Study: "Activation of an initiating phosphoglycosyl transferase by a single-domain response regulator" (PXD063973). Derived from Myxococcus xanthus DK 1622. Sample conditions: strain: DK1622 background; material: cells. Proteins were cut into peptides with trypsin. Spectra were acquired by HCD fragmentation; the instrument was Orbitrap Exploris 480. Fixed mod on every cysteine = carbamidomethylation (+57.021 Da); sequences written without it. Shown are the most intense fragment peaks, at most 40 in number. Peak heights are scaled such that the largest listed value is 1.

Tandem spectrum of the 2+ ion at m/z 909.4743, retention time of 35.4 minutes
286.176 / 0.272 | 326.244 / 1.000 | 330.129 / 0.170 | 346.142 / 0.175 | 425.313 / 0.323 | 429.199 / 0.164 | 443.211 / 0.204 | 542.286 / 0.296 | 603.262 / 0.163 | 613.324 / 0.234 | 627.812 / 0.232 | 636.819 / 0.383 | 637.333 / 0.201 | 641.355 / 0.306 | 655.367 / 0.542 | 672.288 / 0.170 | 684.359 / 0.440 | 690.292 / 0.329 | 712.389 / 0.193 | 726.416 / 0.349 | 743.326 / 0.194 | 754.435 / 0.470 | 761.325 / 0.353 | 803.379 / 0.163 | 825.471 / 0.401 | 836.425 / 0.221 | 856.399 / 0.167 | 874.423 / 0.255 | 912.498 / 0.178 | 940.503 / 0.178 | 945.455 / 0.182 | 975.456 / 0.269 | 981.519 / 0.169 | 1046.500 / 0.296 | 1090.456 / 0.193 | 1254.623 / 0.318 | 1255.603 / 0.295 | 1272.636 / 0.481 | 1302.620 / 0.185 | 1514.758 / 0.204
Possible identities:
1) VLIVDDVASSGDTLELAT, 90%
Modified residues: none | Calculated mass: 1816.9306 Da | Bonds covered: 8 of 17 | Protein match: Phosphoribosyl transferase domain protein (MXAN_1075, Q1DDD8) | Protein positions: 170-187 | Observed mass: 1816.934 Da | Stretches of unproven order: V1-I3, S10-T13, L14-E15, L16-T18
Fragment matches: y3-H2O at 286.176 | b3 at 326.244 | int. VDD at 330.129 | b4 at 425.313 | int. VDDV at 429.199 | int. IVDD at 443.211 | b6 at 655.367 | b7 at 754.435 | b8 at 825.471 | b9 at 912.498 | y10-H2O at 975.456 | b10-H2O at 981.519 | y11-H2O at 1046.500 | b13-H2O at 1254.623 | b13 at 1272.636 | b15 at 1514.758